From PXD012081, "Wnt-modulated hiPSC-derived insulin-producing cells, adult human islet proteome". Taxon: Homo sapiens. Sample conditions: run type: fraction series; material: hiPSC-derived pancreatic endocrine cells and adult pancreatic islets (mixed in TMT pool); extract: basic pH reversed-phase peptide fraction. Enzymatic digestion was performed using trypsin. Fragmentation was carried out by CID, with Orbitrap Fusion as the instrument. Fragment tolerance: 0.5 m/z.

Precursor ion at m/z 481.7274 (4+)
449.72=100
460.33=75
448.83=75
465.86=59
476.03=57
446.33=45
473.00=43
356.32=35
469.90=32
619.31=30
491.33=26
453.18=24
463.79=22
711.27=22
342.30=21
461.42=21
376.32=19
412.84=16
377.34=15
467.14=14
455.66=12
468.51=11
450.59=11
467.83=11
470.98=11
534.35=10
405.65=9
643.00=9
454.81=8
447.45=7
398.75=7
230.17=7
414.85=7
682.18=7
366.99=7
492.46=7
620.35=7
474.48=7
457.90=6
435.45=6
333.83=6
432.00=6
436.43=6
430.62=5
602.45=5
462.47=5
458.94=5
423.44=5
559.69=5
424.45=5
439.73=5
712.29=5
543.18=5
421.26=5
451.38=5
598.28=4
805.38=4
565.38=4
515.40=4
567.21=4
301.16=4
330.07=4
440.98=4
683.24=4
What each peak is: 465.86 = y11+++, 565.38 = b7++, 682.18 = y5, 683.24 = y5 M+1
Hits:
* [TMT6plex]-YHEDAHM[Oxidation]LDTQYR [good]
Mods: a TMT 6/10/11-plex tag on the N-terminus and oxidation on M7 | Elemental formula: C80[13C]4H123N22[15N]O27S | Theoretical neutral mass: 1922.8784 Da | Error: +1.1 ppm | Matched intensity: 7% | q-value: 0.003 | Observed mass: 1922.880 Da | Order not shown by the fragments: Y1-H2, E3-M7, D9-R13